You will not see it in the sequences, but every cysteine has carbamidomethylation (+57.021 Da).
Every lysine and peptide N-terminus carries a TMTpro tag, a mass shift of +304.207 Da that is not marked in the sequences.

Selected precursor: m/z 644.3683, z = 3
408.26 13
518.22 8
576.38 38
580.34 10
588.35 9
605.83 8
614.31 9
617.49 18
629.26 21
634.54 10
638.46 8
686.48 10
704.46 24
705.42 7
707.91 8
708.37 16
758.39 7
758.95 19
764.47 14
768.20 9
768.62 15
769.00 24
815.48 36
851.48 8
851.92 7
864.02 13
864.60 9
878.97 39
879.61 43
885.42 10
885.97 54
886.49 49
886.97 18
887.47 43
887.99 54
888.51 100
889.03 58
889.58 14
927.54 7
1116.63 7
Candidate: VNVSPSVELEELRR
Reliability: 0.99
PTMs: only the fixed ones; Calculated monoisotopic mass: 1930.0808 Da; Explained intensity: 34%; Bonds covered: 7 of 13; Protein: AAA ATPase forming ring-shaped complexes (arc, A0A291Q4L0); Position in protein: 121-134; Organism: Streptomyces formicae; Order not shown by the fragments: P5-S6, V7-E8, L9-R13
Labelled peaks:
888.51 b6
878.97 b13^2
815.48 y6
704.46 b4
617.49 b3
764.47 y13^2
408.26 y6^2
686.48 b4-18
614.31 y10^2
518.22 b2
638.46 prec-18^3
705.42 b4 iso1
927.54 y7-17
1116.63 b8

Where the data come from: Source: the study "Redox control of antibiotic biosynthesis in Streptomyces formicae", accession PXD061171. Species: Streptomyces formicae. The protease here was trypsin. Measured on Orbitrap Eclipse (CID). Fragments were measured at unit resolution, so match them within 0.5 m/z.